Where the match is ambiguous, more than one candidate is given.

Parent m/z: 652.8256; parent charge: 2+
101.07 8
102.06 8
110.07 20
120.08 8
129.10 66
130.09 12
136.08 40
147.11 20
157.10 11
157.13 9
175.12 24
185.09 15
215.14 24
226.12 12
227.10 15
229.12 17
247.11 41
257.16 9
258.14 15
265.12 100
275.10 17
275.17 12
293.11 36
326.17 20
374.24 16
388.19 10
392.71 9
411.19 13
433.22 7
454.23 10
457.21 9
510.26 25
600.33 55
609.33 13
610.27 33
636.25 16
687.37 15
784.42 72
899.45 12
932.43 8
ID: EYLDPSPEVQK (99%)
Modifications: none | Chemical formula: C58H89N13O21 | Precursor mass error: +5.4 ppm | Matched intensity: 72% | Source protein: Mitotic checkpoint protein BUB3 (BUB3, O43684) | Residues the ladder does not order: E1-Y2, P7-E8
Labelled peaks: 101.07 -> immonium Q | 102.06 -> a1+ | 129.10 -> y1-H2O+ | 130.09 -> y1-NH3+ | 136.08 -> immonium Y | 147.11 -> y1+ | 157.10 -> int(PS-CO) | 185.09 -> int(PS) | 227.10 -> int(PE) | 229.12 -> int(LD) | 257.16 -> y2-H2O+ | 258.14 -> y2-NH3+ | 265.12 -> a2+ | 275.10 -> b2-H2O+ | 275.17 -> y2+ | 293.11 -> b2+ | 326.17 -> int(LDP) | 374.24 -> y3+ | 388.19 -> b3-H2O+ | 392.71 -> y7++ | 411.19 -> int(PSPE) | 454.23 -> int(PEVQ) | 600.33 -> y5+ | 687.37 -> y6+ | 784.42 -> y7+ | 899.45 -> y8+

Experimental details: The sample was taken from Homo sapiens. Sample conditions: material: lung tissue; clinical group: lung squamous cell carcinoma tumor; method: label-free LC-MS/MS, Q Exactive, basic reversed-phase fractionation; fraction: bRPLC fraction 10. Fragmented using HCD.